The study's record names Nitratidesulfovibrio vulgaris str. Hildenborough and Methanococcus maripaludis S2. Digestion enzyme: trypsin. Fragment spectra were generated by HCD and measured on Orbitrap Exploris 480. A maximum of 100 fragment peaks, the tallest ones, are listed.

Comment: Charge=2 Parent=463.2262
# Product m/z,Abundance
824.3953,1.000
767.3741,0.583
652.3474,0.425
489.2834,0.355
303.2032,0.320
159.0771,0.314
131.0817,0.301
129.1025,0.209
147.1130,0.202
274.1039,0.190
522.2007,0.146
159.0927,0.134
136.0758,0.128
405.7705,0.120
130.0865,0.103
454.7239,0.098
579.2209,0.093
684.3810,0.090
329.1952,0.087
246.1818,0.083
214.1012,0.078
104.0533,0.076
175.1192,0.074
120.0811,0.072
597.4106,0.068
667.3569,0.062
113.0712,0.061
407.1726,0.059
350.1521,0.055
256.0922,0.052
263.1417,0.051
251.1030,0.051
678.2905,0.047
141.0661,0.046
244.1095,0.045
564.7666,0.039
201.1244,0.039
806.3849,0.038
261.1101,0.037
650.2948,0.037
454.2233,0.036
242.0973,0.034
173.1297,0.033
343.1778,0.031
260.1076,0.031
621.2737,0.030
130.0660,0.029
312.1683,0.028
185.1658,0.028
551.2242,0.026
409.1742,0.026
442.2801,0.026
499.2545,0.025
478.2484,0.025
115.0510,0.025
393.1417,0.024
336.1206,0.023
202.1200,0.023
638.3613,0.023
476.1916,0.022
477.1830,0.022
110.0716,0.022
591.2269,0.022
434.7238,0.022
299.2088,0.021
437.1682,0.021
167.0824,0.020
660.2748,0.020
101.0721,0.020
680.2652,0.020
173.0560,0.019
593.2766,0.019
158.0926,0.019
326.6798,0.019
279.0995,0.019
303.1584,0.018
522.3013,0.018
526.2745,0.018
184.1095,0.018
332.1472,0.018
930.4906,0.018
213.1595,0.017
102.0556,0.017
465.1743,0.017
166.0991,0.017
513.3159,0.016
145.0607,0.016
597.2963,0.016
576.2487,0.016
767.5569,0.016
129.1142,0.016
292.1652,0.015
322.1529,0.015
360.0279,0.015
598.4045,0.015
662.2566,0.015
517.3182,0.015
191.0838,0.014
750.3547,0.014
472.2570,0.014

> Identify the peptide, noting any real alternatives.
TGDYWGVK, probability 99%

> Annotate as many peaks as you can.
147.1130 y1, 246.1818 y2, 303.2032 y3, 489.2834 y4, 652.3474 y5, 326.6798 y5 2+, 767.3741 y6, 824.3953 y7, 159.0771 b2, 274.1039 b3, 437.1682 b4, 680.2652 b6, 129.1025 y1-H2O, 130.0865 y1-NH3, 472.2570 y4-NH3, 750.3547 y6-NH3, 806.3849 y7-H2O, 141.0661 b2-H2O, 256.0922 b3-H2O, 662.2566 b6-H2O, 131.0817 a2, 409.1742 a4, 454.2233 parent-H2O 2+, 145.0607 internal-GD-CO, 173.0560 internal-GD, 244.1095 internal-WG, 251.1030 internal-DY-CO, 279.0995 internal-DY, 336.1206 internal-GDY, 343.1778 internal-WGV, 350.1521 internal-YW, 407.1726 internal-YWG, 465.1743 internal-DYW, 522.2007 internal-GDYW, 136.0758 immonium Y, 159.0927 immonium W

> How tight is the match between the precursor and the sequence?
The error is +4.0 ppm, given a calculated m/z of 463.2243.